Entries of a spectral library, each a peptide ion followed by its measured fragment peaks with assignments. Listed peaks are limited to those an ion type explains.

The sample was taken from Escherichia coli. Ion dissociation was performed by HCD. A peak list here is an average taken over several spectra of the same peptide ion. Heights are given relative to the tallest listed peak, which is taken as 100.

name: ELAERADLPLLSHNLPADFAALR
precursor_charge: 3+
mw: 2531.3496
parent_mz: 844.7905
#Ion m/z | Abundance | Annotation
175.119 | 41 | y(1)
183.112 | 25 | internal LS-18
197.103 | 9 | internal SH-28
201.123 | 17 | internal LS
207.087 | 9 | internal SH-18
215.139 | 23 | a(2)
225.098 | 18 | internal SH
229.118 | 9 | internal DL
243.133 | 13 | b(2)
252.108 | 21 | internal HN
284.123 | 24 | internal PAD
288.202 | 9 | y(2)
326.170 | 15 | internal DLP
339.140 | 15 | internal SHN
498.260 | 9 | b(9)^2+
577.344 | 55 | y(5)
780.411 | 19 | b(14)^2+
785.377 | 46 | b(7)
860.461 | 100 | y(8)
880.451 | 8 | b(8)-18
898.461 | 36 | b(8)
973.546 | 23 | y(9)
1070.559 | 8 | y(10)-17
1080.603 | 15 | a(10)
1087.586 | 31 | y(10)
1108.597 | 23 | b(10)
1193.687 | 13 | a(11)
1194.688 | 14 | a(11) isotope
1221.682 | 17 | b(11)
1224.648 | 8 | y(11)
1280.719 | 9 | a(12)
1290.704 | 16 | b(12)-18
1308.716 | 21 | b(12)
1311.682 | 10 | y(12)
Probability correct: 99%